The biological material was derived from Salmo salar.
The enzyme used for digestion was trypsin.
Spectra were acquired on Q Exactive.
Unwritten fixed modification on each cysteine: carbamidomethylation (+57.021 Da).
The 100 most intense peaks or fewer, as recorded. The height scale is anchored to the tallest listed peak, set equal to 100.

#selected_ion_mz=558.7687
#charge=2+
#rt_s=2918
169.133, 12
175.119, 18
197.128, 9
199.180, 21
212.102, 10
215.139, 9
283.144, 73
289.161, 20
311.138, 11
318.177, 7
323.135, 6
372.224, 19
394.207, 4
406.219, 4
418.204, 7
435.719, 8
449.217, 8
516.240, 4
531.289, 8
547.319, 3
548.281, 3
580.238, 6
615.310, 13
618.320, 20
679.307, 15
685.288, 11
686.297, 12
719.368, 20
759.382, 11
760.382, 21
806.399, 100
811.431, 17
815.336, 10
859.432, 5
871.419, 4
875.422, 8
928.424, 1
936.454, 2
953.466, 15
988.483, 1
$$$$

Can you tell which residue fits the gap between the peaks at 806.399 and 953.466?
They sit 147.067 apart, and that matches phenylalanine (F) (residue mass 147.068).

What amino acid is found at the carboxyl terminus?
R, arginine.

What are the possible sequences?
#1 YFSTSLENR (confidence 99%)

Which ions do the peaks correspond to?
175.119 -> y(1) +R, 289.161 -> y(2) +N, 418.204 -> y(3) +E, 531.289 -> y(4) +L, 618.320 -> y(5) +S, 719.368 -> y(6) +T, 806.399 -> y(7) +S, 953.466 -> y(8) +F, 311.138 -> b(2) +YF, 283.144 -> a(2)